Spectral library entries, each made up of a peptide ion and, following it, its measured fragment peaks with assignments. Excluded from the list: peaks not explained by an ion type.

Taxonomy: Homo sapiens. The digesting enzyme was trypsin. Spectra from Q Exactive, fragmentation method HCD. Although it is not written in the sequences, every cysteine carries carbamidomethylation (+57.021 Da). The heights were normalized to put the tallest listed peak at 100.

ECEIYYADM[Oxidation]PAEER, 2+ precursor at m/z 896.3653
[
272.0697/45 "b2-H2O"
290.0788/43 "b2"
401.1112/72 "b3-H2O"
419.1220/70 "b3"
601.2935/56 "y5"
684.3292/46 "y6-CH4SO"
748.3351/46 "y6"
934.3915/58 "y8"
1033.4609/81 "y9-CH4SO"
1196.5272/51 "y10-CH4SO"
1260.5192/100 "y10"
]
Match confidence: almost certain, 99%